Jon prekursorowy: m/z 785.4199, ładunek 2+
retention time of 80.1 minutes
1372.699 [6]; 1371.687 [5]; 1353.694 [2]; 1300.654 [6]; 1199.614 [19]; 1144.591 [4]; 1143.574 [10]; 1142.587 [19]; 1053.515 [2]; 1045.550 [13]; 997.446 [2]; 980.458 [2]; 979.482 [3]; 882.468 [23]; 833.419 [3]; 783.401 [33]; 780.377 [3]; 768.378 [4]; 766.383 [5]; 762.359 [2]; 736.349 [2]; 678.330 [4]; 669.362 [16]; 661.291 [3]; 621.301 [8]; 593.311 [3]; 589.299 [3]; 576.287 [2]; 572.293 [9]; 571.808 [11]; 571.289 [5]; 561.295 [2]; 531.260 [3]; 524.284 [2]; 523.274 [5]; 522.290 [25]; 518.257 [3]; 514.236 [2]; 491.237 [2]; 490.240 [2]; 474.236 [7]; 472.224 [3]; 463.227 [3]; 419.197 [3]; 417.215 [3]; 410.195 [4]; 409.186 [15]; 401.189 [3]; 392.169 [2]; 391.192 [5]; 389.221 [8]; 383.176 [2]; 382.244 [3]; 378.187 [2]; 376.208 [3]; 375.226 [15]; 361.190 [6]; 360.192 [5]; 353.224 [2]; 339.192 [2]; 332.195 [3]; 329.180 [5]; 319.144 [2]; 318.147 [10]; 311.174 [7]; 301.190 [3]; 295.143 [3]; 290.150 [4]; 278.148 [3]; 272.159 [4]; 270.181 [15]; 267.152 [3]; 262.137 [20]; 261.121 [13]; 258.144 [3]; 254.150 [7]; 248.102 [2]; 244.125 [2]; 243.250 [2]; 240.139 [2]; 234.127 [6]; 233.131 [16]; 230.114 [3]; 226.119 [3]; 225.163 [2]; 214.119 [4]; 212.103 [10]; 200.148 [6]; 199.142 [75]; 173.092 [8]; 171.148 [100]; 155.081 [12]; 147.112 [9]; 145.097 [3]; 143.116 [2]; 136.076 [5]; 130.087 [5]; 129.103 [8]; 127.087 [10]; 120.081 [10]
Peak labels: 120.081 [immonium F], 127.087 [int GP-CO], 129.103 [y1-H2O], 130.087 [y1-NH3], 136.076 [immonium Y], 145.097 [int AT-CO], 147.112 [y1], 155.081 [int GP], 171.148 [a2], 173.092 [int AT], 199.142 [b2], 212.103 [int ATG-H2O], 214.119 [int VN], 230.114 [int ATG], 244.125 [y2-H2O], 254.150 [int VAT-H2O], 261.121 [int PY], 262.137 [y2], 270.181 [b3], 272.159 [int VAT], 295.143 [int FF], 329.180 [int VATG], 353.224 [b4-H2O], 360.192 [int PYV], 375.226 [y3], 409.186 [int NFF], 417.215 [int GPYV], 474.236 [int PYVN], 522.290 [y4], 523.274 [y8^2+], 571.808 [y9^2+], 621.301 [int PYVNF], 669.362 [y5], 766.383 [y6-NH3], 783.401 [y6], 882.468 [y7], 1045.550 [y8], 1142.587 [y9], 1199.614 [y10], 1300.654 [y11], 1353.694 [y12-H2O], 1371.687 [y12], 1372.699 [y12 isotope]
Ranked matches: {"VVATGPYVNFFLDK": 0.99}
Modified residues: none; Chemical formula: C76H112N16O20; Error: +0.9 ppm; Matched intensity: 73%; Protein: Arginine--tRNA ligase (argS, Q04I94); Residues: 72-85; Residues whose order the peaks leave open: none

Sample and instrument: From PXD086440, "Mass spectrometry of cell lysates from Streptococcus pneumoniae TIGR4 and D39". The study covers Streptococcus pneumoniae TIGR4 and Streptococcus pneumoniae D39. The sample: strain: D39; genotype: wild type; material: cell lysate; extract: size-exclusion fractions 4-5, >10 kDa, SDS-PAGE band. The digest was prepared with trypsin. Spectrometer: Q Exactive HF.